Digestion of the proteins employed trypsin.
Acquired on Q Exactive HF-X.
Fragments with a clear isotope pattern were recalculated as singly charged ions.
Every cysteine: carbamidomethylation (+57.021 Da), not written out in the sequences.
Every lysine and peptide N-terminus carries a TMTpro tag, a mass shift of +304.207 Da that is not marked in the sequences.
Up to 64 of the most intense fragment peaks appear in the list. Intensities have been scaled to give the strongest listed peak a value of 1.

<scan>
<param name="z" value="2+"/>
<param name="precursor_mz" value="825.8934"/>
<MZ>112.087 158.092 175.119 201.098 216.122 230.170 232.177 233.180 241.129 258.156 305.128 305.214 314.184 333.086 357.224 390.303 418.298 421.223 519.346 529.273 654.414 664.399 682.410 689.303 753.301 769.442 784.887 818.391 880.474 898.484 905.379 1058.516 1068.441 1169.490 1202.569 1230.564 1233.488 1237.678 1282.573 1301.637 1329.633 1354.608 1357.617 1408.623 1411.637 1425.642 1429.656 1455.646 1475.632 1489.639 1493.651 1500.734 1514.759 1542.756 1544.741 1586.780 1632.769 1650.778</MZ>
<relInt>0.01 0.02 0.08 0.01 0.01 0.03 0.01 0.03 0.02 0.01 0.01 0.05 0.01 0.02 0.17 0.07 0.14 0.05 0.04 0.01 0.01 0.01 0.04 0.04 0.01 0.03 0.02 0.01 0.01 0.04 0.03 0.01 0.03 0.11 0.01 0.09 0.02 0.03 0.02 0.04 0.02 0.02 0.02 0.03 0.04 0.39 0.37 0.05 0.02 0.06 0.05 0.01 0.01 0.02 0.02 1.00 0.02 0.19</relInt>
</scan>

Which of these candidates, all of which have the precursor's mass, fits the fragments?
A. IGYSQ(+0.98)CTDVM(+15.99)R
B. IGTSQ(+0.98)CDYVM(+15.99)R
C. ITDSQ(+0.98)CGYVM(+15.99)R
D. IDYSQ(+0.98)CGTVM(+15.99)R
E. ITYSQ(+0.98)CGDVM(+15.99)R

E. Count the b and y ions that match: 6 for A, 6 for B, 7 for C, 6 for D and 12 for E.

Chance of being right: 99%
Ions assigned: immonium R-NH3 at 112.087, y1-NH3 at 158.092, y1 at 175.119, y2-CH4SO at 258.156, y2-NH3 at 305.128, whole tag at 305.214, y3-CH4SO at 357.224, a1 at 390.303, b1 at 418.298, y3 at 421.223, b2 at 519.346, y5-CH4SO at 529.273, a3 at 654.414, b3-H2O at 664.399, b3 at 682.410, y6-CH4SO at 689.303, y6 at 753.301, b4 at 769.442, b5-H2O at 880.474, b5 at 898.484, y8-CH4SO at 905.379, b6 at 1058.516, y9-CH4SO at 1068.441, y10-CH4SO at 1169.490, a8 at 1202.569, b8 at 1230.564, y10 at 1233.488, a9 at 1301.637, b9 at 1329.633, parent at 1650.778